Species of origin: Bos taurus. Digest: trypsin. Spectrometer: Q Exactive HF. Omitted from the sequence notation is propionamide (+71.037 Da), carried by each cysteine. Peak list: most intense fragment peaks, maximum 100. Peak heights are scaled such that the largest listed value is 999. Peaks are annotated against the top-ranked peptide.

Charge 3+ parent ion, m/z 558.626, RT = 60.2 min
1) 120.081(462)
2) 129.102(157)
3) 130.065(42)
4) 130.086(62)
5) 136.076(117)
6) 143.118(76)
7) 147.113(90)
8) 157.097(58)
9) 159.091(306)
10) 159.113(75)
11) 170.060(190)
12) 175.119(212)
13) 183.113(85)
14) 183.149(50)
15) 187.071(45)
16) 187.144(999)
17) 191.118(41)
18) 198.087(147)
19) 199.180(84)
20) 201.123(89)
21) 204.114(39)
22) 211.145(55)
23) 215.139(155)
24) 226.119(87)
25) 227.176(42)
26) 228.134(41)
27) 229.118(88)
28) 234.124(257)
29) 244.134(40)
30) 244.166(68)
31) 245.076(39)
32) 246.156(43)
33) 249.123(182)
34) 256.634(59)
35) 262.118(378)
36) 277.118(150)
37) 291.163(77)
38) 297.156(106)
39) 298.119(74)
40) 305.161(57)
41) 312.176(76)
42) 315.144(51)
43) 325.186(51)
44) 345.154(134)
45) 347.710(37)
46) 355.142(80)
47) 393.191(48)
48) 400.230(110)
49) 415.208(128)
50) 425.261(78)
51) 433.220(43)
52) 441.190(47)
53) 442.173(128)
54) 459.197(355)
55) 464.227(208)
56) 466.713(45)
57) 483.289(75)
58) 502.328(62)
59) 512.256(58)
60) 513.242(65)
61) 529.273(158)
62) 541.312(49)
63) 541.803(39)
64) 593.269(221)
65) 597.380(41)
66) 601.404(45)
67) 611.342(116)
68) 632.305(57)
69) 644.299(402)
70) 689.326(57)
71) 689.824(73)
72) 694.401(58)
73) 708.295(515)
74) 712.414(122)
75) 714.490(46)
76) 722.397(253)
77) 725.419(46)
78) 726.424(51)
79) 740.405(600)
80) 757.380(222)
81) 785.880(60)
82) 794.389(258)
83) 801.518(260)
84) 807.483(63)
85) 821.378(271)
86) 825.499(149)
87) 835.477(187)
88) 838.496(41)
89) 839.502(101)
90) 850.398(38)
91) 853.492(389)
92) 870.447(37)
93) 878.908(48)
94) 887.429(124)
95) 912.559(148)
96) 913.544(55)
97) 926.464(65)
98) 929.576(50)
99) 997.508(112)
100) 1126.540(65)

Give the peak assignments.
[(120.081, "F immonium"), (175.119, "y1"), (246.156, "y2"), (249.123, "a2"), (256.634, "b4-H2O(2+)"), (277.118, "b2"), (305.161, "b5-H2O(2+)"), (393.191, "y3"), (400.230, "y4-CH4SO"), (415.208, "b3-H2O"), (433.220, "b3"), (464.227, "y4"), (512.256, "b4-H2O"), (513.242, "b4-NH3"), (529.273, "y5-CH4SO"), (541.312, "b9(2+)"), (593.269, "y5"), (644.299, "y6-CH4SO"), (708.295, "y6"), (712.414, "a6"), (722.397, "b6-H2O"), (740.405, "b6"), (757.380, "y7-CH4SO"), (821.378, "y7"), (825.499, "a7"), (835.477, "b7-H2O"), (853.492, "b7")]

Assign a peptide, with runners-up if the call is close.
EFRPPLILDEAM[Oxidation]AR
Chance of being right: 99%
Probable second peptide in the scan: TLGSVGEPINHEAWEWLHR (4+), giving b2 215.139, y2 312.176, y3 425.261, y4 611.342, y6 926.464, y8 1126.540